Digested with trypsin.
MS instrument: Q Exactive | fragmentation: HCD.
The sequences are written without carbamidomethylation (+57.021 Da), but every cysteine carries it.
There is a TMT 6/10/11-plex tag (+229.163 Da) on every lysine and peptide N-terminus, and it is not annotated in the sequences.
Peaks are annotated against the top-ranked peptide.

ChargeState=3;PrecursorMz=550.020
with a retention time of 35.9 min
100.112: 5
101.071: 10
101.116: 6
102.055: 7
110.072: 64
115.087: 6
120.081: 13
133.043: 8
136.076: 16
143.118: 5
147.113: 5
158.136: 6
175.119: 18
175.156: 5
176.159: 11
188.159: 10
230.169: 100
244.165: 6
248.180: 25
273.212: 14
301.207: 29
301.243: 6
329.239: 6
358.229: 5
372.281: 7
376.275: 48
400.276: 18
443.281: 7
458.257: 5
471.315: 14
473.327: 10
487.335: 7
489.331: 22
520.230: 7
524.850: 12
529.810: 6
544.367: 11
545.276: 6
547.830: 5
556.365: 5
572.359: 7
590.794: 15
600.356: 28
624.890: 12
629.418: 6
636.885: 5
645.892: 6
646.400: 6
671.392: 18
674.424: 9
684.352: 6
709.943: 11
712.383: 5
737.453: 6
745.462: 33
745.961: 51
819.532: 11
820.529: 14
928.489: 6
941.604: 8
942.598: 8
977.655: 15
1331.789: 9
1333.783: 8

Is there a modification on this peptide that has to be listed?
Modifications to report: none.

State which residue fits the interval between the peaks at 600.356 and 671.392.
The match is alanine (A): gap 71.036, residue mass 71.037.

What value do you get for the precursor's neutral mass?
1647.038 Da, from (m/z − 1.00728) × 3.

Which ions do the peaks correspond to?
immonium E at 102.055, immonium F at 120.081, intact tag at 230.169, a1 at 273.212, b1 at 301.207, a2 at 372.281, y1 at 376.275, b2 at 400.276, b3 at 471.315, y4²⁺ at 489.331, y5²⁺ at 524.850, a4 at 572.359, b4 at 600.356, y7²⁺ at 624.890, b8²⁺ at 636.885, b5 at 671.392, y8²⁺ at 674.424, y4 at 977.655

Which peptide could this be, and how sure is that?
1. AVAEAPFKK 99%

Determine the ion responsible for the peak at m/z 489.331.
The signal at m/z 489.331 corresponds to y4²⁺, namely the last 4 residues (PFKK), charge 2+.